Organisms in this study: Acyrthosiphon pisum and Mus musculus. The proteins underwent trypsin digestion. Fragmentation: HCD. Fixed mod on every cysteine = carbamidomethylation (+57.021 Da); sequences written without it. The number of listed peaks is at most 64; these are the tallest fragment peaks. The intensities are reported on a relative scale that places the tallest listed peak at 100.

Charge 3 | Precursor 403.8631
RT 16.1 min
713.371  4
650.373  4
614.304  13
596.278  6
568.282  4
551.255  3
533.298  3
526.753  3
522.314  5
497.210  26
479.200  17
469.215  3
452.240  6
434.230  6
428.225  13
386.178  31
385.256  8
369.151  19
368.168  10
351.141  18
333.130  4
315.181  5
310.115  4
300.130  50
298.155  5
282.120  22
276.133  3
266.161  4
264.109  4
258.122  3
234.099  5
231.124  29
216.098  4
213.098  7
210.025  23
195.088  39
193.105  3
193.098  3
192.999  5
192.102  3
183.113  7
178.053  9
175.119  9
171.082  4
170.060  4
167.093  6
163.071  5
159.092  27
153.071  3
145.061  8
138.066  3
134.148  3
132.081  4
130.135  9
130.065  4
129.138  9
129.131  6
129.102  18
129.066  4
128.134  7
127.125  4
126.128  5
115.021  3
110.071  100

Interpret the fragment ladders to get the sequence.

Precursor m/z 403.8631, charge 3+, neutral mass 1208.567 Da.

Series: y; read from: C-terminus; start: water plus a proton (19.018):
y2 163.071: +144.053 = a gap that could be G + S
y3 300.130: +137.059 = H
y4 428.225: +128.095 = K
y5 614.304: +186.079 = W
y6 713.371: +99.067 = V
Interval from the last y ion to the full peptide (MH+): 496.20 = a stretch that the mass alone does not identify

For the b series, read from the N-terminus and start from a proton (1.007):
b2 195.088: +194.081 = a gap that could be G + H
b3 282.120: +87.032 = S
b4 369.151: +87.031 = S
b5 497.210: +128.059 = Q
b6 596.278: +99.068 = V

Partial sequence: [gap 194.081]SSQVWKH[gap 144.053].

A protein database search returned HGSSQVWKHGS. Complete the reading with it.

The gap of 194.081 is HG, calculated 194.080.
The gap of 144.053 is GS, calculated 144.053.
Its calculated mass is 1208.569 Da, and the precursor gives 1208.567.

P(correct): 0.99
Assigned peaks: 163.071 is y2; 300.130 is y3; 428.225 is y4; 614.304 is y5; 713.371 is y6; 195.088 is b2; 282.120 is b3; 369.151 is b4; 497.210 is b5; 596.278 is b6; 145.061 is y2-H2O; 264.109 is b3-H2O; 351.141 is b4-H2O; 479.200 is b5-H2O; 167.093 is a2; 469.215 is a5; 568.282 is a6; 216.098 is internal SQ; 266.161 is internal KH; 315.181 is internal WK; 452.240 is internal WKH; 110.071 is imm H; 159.092 is imm W